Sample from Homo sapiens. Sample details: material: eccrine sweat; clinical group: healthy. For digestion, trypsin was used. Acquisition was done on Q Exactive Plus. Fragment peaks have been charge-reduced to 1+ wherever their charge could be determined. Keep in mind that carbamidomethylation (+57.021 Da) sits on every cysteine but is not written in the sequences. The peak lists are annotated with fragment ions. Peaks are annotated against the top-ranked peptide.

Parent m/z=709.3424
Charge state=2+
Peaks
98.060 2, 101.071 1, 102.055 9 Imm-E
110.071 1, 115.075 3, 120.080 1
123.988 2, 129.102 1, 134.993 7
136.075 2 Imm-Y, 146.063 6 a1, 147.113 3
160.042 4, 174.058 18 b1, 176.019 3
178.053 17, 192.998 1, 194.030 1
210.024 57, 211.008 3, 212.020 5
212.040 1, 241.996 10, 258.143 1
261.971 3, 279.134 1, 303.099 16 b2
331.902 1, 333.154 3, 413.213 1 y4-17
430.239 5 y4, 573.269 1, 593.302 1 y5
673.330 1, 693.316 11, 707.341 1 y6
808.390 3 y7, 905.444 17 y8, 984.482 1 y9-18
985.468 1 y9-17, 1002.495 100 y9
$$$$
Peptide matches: {"(+42.01)-MEIPPTNYPASR": "almost certain, 99%"}
Calculated monoisotopic mass: 1416.6708 Da
Error: -0.4 ppm
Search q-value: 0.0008
Species: Homo sapiens
Neutral mass: 1416.670 Da
Order not fixed by the main ion series: P9-R12